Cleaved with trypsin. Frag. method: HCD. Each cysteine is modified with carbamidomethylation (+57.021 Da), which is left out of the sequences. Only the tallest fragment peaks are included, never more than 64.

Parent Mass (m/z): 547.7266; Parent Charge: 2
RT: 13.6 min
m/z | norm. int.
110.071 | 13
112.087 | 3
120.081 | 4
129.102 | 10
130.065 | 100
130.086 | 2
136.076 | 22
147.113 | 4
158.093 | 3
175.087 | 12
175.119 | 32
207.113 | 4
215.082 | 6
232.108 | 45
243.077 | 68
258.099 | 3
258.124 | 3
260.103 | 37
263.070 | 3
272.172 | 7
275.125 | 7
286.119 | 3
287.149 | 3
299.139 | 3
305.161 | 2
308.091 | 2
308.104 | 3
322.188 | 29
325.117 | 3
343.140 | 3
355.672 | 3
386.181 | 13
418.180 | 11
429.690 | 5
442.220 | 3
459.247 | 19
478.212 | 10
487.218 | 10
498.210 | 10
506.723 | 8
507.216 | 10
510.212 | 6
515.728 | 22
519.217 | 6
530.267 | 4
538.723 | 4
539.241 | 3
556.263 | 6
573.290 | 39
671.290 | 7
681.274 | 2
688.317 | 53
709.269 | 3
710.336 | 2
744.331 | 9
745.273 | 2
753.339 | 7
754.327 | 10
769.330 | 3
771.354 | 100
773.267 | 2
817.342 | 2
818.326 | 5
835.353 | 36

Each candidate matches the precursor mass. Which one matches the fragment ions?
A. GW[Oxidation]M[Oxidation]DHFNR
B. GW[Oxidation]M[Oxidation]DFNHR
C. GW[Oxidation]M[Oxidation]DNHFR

The answer is GW[Oxidation]M[Oxidation]DNHFR, option C. Matches (b and y ions) = 8 for A, 8 for B and 11 for C.

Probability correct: 90%
Peak identities:
771.35 y(6)-CH4SO
688.32 y(5)
232.11 a(2)
573.29 y(4)
260.10 b(2)
835.35 y(6)
175.12 y(1)
322.19 y(2)
515.73 prec-CH4SO²⁺
459.25 y(3)
386.18 y(6)-CH4SO²⁺
110.07 imm(H)
418.18 y(6)²⁺
487.22 y(7)-CH4SO²⁺
671.29 y(5)-NH3
510.21 y(7)-H2O²⁺
519.22 y(7)²⁺
556.26 y(4)-NH3
818.33 y(6)-NH3
538.72 prec-H2O²⁺
120.08 imm(F)
112.09 imm(R-NH3)
343.14 b(3)-CH4SO
158.09 y(1)-NH3
287.15 y(4)²⁺
709.27 b(6)-CH4SO
442.22 y(3)-NH3
263.07 internal M[Oxidation]D
305.16 y(2)-NH3
817.34 y(6)-H2O
745.27 a(6)
773.27 b(6)